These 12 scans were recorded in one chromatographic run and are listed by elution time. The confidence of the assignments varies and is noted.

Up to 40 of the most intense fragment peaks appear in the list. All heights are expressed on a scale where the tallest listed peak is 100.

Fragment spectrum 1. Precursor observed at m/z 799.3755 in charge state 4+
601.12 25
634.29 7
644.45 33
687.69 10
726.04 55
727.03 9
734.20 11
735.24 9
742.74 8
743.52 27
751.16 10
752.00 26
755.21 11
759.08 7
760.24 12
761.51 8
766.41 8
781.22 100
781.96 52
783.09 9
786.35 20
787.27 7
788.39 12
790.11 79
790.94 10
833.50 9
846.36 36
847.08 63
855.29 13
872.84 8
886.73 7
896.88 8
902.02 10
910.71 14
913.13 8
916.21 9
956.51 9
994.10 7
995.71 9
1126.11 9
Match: SKLENEN[Deamidated]QSDNNQIQYSPSTHSLTTNSR selected as M+1 (very low, 25%) or SKLENENQSDNNQ[Deamidated]IQYSPSTHSLTTNSR selected as M+1 (very low, 10%)
Peak annotations, taking the likeliest candidate: 790.11 y14++ | 726.04 y13++ | 846.36 y15++ | 644.45 y12++ | 752.00 b13++ | 910.71 y16++ | 788.39 a7 | 687.69 b12++ | 872.84 b15++ or b23+++ | 761.51 y7-NH3

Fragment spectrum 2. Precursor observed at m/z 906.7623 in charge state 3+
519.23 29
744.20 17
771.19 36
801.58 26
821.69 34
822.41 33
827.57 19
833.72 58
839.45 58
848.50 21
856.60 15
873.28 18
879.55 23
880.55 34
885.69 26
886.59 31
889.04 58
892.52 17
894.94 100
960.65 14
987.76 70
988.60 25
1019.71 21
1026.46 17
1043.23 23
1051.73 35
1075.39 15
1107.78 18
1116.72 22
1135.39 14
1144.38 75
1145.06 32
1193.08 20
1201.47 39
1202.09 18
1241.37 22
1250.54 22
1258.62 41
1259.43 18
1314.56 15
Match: TTNN[Deamidated]GQQM[Oxidation]GQTGSSQGFESLEPFKK (very low, 30%) or TTNNGQQM[Oxidation]GQTGSSQ[Deamidated]GFESLEPFKK (very low, 20%) or TTNNGQQM[Oxidation]GQTGSSQGFESLEPFKK selected as M+1 (very low, 15%) or TTNNGQQM[Oxidation]GQ[Deamidated]TGSSQGFESLEPFKK (very low, 10%)
Peak annotations, taking the likeliest candidate: 1144.38 y21++ | 987.76 y18++ | 839.45 y23+++ | 1258.62 y23++ | 1201.47 y22++ | 771.19 y14++ | 1051.73 y19++ | 821.69 y15++ | 519.23 y4 | 801.58 y22+++ | 885.69 y16++ | 848.50 y7 | 873.28 y24+++ | 744.20 y20+++ | 892.52 b8

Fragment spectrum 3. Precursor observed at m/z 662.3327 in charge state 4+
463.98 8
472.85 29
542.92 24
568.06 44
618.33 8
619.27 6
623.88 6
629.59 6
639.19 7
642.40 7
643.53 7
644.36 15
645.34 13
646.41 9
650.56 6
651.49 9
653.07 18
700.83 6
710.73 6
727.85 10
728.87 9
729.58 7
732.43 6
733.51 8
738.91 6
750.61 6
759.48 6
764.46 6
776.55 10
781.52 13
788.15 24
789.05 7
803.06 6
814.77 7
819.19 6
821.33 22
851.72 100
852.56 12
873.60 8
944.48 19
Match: FRPDGGQGEPEYLDPKEIVHFSK selected as M+1 (medium, 80%)
Peak annotations: 851.72 y14++ | 568.06 y14+++ | 472.85 b9++ | 542.92 y9++ | 944.48 b9 or y16++ | 781.52 b14++ or y21+++ | 803.06 y13++

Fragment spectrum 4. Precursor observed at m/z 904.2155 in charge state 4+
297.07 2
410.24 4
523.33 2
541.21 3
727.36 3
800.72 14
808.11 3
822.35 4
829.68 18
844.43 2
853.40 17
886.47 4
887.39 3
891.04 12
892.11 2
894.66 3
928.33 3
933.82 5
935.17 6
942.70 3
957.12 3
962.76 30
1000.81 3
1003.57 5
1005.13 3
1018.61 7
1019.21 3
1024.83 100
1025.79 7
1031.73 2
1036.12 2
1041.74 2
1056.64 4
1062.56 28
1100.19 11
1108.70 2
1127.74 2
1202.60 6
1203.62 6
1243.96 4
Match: EGQLIWSQLASPQM[Oxidation]ASPEPEKTKLEITEEGLR selected as M+2 (low, 55%) or EGQLIWSQ[Deamidated]LASPQM[Oxidation]ASPEPEKTKLEITEEGLR selected as M+1 (very low, 15%) or EGQLIWSQLASPQ[Deamidated]M[Oxidation]ASPEPEKTKLEITEEGLR selected as M+1 (very low, 15%)
A deamidated peptide is hard to tell from a heavier isotope of the unmodified one.
Peak annotations, taking the likeliest candidate: 1024.83 y27+++ | 962.76 y26+++ | 1062.56 y28+++ | 829.68 y22+++ | 853.40 y23+++ | 800.72 y21+++ | 891.04 y24+++ | 1100.19 y29+++ | 935.17 y16++ | 1243.96 y22++ | 410.24 b4-H2O | 886.47 y15++ | 727.36 b6 | 541.21 b5 | 297.07 b3-H2O | 523.33 b5-H2O

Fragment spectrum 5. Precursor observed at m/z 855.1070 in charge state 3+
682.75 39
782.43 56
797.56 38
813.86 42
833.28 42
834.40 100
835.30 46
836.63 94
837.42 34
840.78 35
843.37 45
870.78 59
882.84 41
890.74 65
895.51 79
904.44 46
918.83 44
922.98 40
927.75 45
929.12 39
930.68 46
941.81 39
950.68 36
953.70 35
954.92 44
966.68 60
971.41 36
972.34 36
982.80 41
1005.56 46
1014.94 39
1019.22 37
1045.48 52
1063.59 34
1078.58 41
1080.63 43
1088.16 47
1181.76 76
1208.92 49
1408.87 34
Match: ANSDKIALNNIGAVTNALDLM[Oxidation]MEK selected as M+1 (medium, 70%) or ANSDKIALNNIGAVTNALDLMM[Oxidation]EK selected as M+1 (very low, 15%)
Same sequence; the site is what is uncertain.
Peak annotations, taking the likeliest candidate: 895.51 y7 | 1181.76 y10 | 966.68 y8 | 782.43 y6 | 1208.92 b23++ | 1088.16 y20++ | 927.75 b9 | 1080.63 y9 | 1408.87 y13

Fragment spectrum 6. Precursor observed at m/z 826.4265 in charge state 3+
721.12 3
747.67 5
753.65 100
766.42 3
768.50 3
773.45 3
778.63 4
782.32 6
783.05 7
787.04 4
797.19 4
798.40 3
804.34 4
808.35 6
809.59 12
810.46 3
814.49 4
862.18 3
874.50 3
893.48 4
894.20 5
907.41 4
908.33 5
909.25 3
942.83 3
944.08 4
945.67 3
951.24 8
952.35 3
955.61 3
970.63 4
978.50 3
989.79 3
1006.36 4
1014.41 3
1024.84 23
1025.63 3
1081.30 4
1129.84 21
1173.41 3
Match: MSPLFDFLNFSTSKNEKLETK selected as M+1 (medium, 75%) or MSPLFDFLNFSTSKN[Deamidated]EKLETK (very low, 10%)
A deamidated peptide is hard to tell from a heavier isotope of the unmodified one.
Peak annotations, taking the likeliest candidate: 753.65 y19+++ | 1024.84 y17++ | 1129.84 y19++

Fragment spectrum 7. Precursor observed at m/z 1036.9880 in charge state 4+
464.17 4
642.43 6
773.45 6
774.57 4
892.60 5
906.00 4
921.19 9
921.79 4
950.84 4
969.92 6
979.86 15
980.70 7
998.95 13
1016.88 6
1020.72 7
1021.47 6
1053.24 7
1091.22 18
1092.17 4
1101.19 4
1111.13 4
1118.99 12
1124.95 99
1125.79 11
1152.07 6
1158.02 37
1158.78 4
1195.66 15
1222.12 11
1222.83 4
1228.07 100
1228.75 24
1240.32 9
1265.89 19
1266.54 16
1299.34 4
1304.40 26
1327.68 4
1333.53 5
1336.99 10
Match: M[Oxidation]SDNPLVTNYSGNEKYNEIGSVFGDFNKDSYPGLVEK selected as M+1 (low, 40%) or M[Oxidation]SDNPLVTNYSGNEKYN[Deamidated]EIGSVFGDFNKDSYPGLVEK (very low, 15%) or M[Oxidation]SDNPLVTN[Deamidated]YSGNEKYNEIGSVFGDFNKDSYPGLVEK (very low, 15%) or M[Oxidation]SDNPLVTNYSGN[Deamidated]EKYNEIGSVFGDFNKDSYPGLVEK (very low, 10%)
Peak annotations, taking the likeliest candidate: 1228.07 y33+++ | 1124.95 y30+++ | 1158.02 y21++ | 1265.89 y34+++ | 1091.22 y29+++ | 979.86 y18++ | 1195.66 y32+++ | 998.95 y27+++ | 642.43 y6 | 773.45 b7 | 892.60 y8 | 1101.19 y20++ | 464.17 b4

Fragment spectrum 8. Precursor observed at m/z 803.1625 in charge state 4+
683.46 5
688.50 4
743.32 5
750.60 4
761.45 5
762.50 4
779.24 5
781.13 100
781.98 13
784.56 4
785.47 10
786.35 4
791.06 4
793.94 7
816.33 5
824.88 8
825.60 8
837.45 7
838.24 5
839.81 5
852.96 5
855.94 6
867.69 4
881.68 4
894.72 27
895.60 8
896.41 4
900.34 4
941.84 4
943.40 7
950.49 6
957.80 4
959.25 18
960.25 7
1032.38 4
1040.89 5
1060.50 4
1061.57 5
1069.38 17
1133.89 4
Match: LGQKAGLQFEGYEN[Deamidated]LPSDFNLEDLKNIR (very low, 35%) or LGQKAGLQFEGYENLPSDFNLEDLKN[Deamidated]IR (very low, 15%) or LGQKAGLQFEGYENLPSDFN[Deamidated]LEDLKNIR (very low, 15%) or LGQKAGLQFEGYENLPSDFNLEDLKNIR selected as M+1 (very low, 15%)
Peak annotations, taking the likeliest candidate: 781.13 y13++ | 894.72 y15++ | 959.25 y16++ | 1069.38 y18++ | 943.40 b9

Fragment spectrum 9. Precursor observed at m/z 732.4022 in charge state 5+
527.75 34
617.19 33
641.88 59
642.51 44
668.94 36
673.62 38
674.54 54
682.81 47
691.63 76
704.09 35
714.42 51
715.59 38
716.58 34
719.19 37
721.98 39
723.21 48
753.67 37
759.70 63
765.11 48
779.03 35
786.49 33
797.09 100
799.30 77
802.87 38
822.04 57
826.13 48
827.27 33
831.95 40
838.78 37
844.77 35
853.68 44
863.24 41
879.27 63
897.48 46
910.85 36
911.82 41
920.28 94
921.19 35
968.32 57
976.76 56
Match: SGNDIHVNMPVSIIDIINQNTVEVPSPTGLKKVK selected as M+1 (low, 40%) or SGNDIHVNMPVSIIDIIN[Deamidated]QNTVEVPSPTGLKKVK (very low, 15%) or SGNDIHVNMPVSIIDIINQN[Deamidated]TVEVPSPTGLKKVK (very low, 15%) or SGNDIHVNMPVSIIDIINQ[Deamidated]NTVEVPSPTGLKKVK (very low, 10%)
Peak annotations, taking the likeliest candidate: 920.28 y17++ | 976.76 y18++ | 723.21 b7

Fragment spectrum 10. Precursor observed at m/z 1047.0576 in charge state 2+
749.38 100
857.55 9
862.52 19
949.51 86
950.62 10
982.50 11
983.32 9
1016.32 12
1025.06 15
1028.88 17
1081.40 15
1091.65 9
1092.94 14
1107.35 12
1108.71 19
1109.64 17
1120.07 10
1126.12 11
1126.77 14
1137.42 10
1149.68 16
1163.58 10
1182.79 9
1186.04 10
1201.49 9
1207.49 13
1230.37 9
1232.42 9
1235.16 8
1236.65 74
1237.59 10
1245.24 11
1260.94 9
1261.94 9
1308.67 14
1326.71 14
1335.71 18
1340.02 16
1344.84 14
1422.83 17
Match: IN[Deamidated]LSNQSVSTVSLPFLGMGK (very low, 35%) or INLSN[Deamidated]QSVSTVSLPFLGMGK (very low, 30%) or INLSNQ[Deamidated]SVSTVSLPFLGMGK (very low, 20%)
Same sequence; the site is what is uncertain.
Peak annotations, taking the likeliest candidate: 749.38 y7 | 949.51 y9 | 1236.65 y12 | 862.52 y8 | 1335.71 y13 | 1422.83 y14 | 1149.68 y11 | 1326.71 b13-H2O | 1344.84 b13 | 950.62 y9 isotope | 1237.59 y12 isotope | 857.55 b8

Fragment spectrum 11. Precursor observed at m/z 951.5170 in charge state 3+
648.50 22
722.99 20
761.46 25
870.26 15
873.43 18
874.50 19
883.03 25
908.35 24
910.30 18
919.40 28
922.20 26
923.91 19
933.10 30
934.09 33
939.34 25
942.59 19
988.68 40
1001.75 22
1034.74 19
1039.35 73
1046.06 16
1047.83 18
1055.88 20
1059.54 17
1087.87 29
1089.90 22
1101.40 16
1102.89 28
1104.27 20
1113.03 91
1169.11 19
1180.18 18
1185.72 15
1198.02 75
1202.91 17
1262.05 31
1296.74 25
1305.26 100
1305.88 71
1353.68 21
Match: IESQGLFYQLVEKNDVNLISEAITK selected as M+1 (medium, 80%) or IESQGLFYQLVEKN[Deamidated]DVNLISEAITK (very low, 10%) or IESQGLFYQ[Deamidated]LVEKNDVNLISEAITK (very low, 5%)
A deamidated peptide is hard to tell from a heavier isotope of the unmodified one.
Peak annotations, taking the likeliest candidate: 1305.26 y23++ | 1113.03 y19++ | 1198.02 y21++ | 1039.35 y18++ | 988.68 y9 | 1262.05 y22++ | 1087.87 y10 | 1102.89 b19++ | 761.46 y7 | 883.03 b15++ | 648.50 y6 | 1353.68 b24++ | 722.99 y13++ | 1169.11 y20++ | 874.50 y8 | 1202.91 y11 | 1046.06 b18++ | 1185.72 y11-NH3

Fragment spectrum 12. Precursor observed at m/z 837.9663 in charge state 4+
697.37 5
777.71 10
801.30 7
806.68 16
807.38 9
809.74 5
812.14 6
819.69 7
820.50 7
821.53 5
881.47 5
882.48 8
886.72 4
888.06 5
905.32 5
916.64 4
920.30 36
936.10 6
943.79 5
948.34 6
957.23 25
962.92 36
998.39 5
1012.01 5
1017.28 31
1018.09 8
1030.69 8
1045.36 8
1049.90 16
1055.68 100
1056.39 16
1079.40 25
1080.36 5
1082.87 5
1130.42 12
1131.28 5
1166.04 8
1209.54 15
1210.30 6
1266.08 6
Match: LADYQNLLSAGISDTKIFSELNKIQPLDLK selected as M+1 (low, 50%) or LADYQNLLSAGISDTKIFSELN[Deamidated]KIQPLDLK (very low, 25%) or LADYQNLLSAGISDTKIFSELNKIQ[Deamidated]PLDLK (very low, 10%) or LADYQN[Deamidated]LLSAGISDTKIFSELNKIQPLDLK (very low, 5%)
A deamidated peptide is hard to tell from a heavier isotope of the unmodified one.
Peak annotations, taking the likeliest candidate: 1055.68 y28+++ | 920.30 y25+++ | 962.92 y26+++ | 1017.28 y27+++ | 806.68 y22+++ | 1209.54 y22++ | 1130.42 y20++ | 777.71 y21+++ | 1166.04 y21++ | 1045.36 y18++

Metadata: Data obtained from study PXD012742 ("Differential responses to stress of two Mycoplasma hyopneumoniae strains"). Species in the dataset: Mesomycoplasma hyopneumoniae J and Mesomycoplasma hyopneumoniae 7448. The study compares proteome responses to heat and oxidative stress between a pathogenic (7448) and a non-pathogenic (J) strain of Mycoplasma hyopneumoniae. Cultures of each strain were grown under control or stress conditions, with biological replicates each analysed twice by LC-MS/MS. The sample: strain: 7448; treatment: control (no stress). The proteins were cleaved with trypsin. MS instrument: LTQ Orbitrap Elite | fragmentation: CID. Fragment tolerance: 0.5 m/z.